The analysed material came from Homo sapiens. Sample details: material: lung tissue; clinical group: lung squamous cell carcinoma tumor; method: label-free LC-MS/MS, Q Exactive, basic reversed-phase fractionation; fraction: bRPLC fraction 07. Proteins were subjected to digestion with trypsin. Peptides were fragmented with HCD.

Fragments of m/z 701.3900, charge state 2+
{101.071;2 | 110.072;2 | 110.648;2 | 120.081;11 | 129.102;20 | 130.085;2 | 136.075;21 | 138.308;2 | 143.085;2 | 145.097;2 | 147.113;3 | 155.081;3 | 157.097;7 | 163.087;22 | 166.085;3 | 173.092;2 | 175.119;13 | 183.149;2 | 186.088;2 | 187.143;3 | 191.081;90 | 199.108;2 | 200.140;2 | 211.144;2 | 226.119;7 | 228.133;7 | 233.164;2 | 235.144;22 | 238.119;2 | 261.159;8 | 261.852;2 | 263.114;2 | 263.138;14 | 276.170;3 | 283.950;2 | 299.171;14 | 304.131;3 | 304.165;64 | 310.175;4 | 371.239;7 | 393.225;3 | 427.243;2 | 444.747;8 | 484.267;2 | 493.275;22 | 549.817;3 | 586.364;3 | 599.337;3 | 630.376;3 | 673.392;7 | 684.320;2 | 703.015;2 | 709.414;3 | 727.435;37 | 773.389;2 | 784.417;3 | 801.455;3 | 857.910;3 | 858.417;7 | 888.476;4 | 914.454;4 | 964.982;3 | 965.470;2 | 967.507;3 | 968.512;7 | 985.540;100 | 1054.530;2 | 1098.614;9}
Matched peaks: {"y1": 175.119, "y3": 371.239, "y5": 586.364, "y6": 673.392, "y7": 801.455, "y8": 888.476, "y8++": 444.747, "y9": 985.540, "y9++": 493.275, "y10": 1098.614, "y10++": 549.817, "b1": 191.081, "b2": 304.165, "y7-NH3": 784.417, "y9-NH3": 968.512, "y9-H2O++": 484.267, "a1": 163.087, "a2": 276.170, "internal LP-CO": 183.149, "internal LP": 211.144, "immonium Q": 101.071, "immonium F": 120.081}
First choice: [+43.0058]-FLLPSQSSKPVR, high
Theoretical neutral mass: 1400.7776 Da
Mass error: -8.7 ppm
Intensity explained: 61%
Protein's organism: Homo sapiens
Precursor neutral mass: 1400.765 Da